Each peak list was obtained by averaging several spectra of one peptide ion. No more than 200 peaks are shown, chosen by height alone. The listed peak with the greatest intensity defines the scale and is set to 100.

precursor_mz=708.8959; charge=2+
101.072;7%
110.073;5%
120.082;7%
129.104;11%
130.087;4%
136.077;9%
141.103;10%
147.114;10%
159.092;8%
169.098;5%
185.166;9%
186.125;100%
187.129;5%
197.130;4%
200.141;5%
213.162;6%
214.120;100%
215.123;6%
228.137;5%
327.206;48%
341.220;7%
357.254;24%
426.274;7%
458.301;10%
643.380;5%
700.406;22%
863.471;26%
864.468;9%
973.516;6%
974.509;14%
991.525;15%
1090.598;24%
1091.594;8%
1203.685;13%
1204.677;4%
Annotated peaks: Imm-Q (101.072) | y1-H2O (129.104) | y1-NH3 (130.087) | Imm-Y (136.077) | y1 (147.114) | internal VI-CO (185.166) | a2 (186.125) | a2 13C (187.129) | internal VQ-CO (200.141) | internal VI (213.162) | b2 (214.120) | b2 13C (215.123) | internal VQ (228.137) | b3 (327.206) | internal IVQ (341.220) | y3 (357.254) | b4 (426.274) | y4 (458.301) | y6 (643.380) | y7 (700.406) | y8 (863.471) | y8 13C (864.468) | y9-H2O (973.516) | y9-NH3 (974.509) | y9 (991.525) | y10 (1090.598) | y10 13C (1091.594) | y11 (1203.685) | y11 13C (1204.677)
Rank 1: (cam)-GVIVQYGGQTPLK (0.99)
Modified residues: carbamidomethylation on the N-terminus; Matched intensity: 93%; From protein: Carbamoyl phosphate synthase large chain (carB, P00968); Protein positions: 637-649; Species: Escherichia coli; Residues the ladder does not order: G1-V2, G8-Q9, P11-L12

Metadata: Origin (species): Escherichia coli. Ions fragmented via HCD.